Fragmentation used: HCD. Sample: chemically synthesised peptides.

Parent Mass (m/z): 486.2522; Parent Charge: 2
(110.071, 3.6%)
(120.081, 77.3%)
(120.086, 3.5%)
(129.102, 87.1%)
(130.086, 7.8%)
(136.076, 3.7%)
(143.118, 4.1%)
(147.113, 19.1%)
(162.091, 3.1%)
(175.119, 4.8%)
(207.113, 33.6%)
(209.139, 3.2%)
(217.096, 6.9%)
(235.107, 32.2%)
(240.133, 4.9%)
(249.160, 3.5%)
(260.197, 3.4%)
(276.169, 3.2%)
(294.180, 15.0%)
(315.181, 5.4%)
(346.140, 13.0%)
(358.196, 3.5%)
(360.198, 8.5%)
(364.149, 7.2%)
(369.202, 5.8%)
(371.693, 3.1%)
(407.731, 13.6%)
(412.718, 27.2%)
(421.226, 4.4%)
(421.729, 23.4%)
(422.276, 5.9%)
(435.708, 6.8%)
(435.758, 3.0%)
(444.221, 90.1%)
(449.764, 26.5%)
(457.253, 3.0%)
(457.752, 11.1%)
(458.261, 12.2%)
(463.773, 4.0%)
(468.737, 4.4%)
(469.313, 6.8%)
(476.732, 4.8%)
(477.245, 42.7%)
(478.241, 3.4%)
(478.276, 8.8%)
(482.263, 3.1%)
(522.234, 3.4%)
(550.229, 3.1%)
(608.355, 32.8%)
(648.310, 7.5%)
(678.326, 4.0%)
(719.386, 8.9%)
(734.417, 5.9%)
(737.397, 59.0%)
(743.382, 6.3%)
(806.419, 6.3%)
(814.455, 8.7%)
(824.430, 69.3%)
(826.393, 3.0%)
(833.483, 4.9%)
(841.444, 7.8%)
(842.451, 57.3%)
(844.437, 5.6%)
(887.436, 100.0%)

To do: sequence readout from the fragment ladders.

The 2+ precursor at m/z 486.2522 corresponds to a neutral mass of 970.490 Da.

From a start of water plus a proton (19.018), the y ions read from the C-terminal end:
y1 147.113: +128.095 = K
y2 294.180: +147.067 = F
y3 422.276: +128.096 = K
y4 608.355: +186.079 = W
y5 737.397: +129.042 = E
y6 824.430: +87.033 = S
Interval from the last y ion to the full peptide (MH+): 147.07 = F

The b ladder begins at 1.007 (a proton) and is read from the N-terminus:
b2 235.107: +234.100 = a mass that would fit A + Y, or F + S, or H + P
b3 364.149: +129.042 = E
b4 550.229: +186.080 = W
b5 678.326: +128.097 = K
Last b ion to MH+ minus water: 275.16 = a mass that would fit F + K

Matched peptide: FSEWKFK. Calculated mass: 970.491 Da.

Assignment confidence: near certain
Annotated peaks: 120.08 (Imm-F) | 129.10 (y(1)-H2O) | 130.09 (y(1)-NH3) | 147.11 (y(1)) | 207.11 (a(2)) | 217.10 (b(2)-H2O) | 235.11 (b(2)) | 276.17 (y(2)-H2O) | 294.18 (y(2)) | 315.18 (int(WK)) | 346.14 (b(3)-H2O) | 360.20 (y(5)-H2O^2) | 364.15 (b(3)) | 369.20 (y(5)^2) | 412.72 (y(6)^2) | 422.28 (y(3)) | 444.22 (int(EWK)) | 477.25 (prec-H2O^2) | 522.23 (a(4)) | 550.23 (b(4)) | 608.36 (y(4)) | 678.33 (b(5)) | 719.39 (y(5)-H2O) | 737.40 (y(5)) | 806.42 (y(6)-H2O) | 824.43 (y(6))